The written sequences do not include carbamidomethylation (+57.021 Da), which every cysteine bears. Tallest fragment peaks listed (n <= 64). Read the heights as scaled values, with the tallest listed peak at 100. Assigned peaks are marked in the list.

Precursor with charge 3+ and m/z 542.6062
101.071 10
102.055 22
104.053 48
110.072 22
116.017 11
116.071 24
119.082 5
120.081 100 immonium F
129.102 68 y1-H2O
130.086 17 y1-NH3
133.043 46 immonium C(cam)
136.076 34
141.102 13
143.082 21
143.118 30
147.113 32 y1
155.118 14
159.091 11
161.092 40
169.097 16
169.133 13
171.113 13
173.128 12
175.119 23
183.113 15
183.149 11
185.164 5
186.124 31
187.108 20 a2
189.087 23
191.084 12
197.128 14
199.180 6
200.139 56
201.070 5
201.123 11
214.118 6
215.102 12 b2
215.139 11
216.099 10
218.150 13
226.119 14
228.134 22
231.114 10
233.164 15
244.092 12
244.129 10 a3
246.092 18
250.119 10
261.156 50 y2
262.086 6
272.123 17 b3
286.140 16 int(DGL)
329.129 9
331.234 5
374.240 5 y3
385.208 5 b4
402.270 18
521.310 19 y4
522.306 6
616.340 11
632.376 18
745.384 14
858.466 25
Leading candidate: VDGLLTCCSVFINK (99%)
Modified residues: only the fixed ones
Chemical formula: C70H116N18O22S2
Theoretical neutral mass: 1624.7953 Da
Mass error: +0.9 ppm
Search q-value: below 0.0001
Protein match: N(G),N(G)-dimethylarginine dimethylaminohydrolase 1 (Ddah1, Q9CWS0)
Species: Mus musculus
Order taken from the database: V1-D2, L5-V10

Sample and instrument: Sample source (organism): Mus musculus. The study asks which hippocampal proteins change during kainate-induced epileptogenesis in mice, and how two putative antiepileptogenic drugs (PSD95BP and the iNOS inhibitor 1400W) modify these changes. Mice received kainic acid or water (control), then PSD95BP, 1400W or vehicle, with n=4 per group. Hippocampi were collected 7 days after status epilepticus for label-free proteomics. Protease: trypsin. What were the spectra measured on? Q Exactive.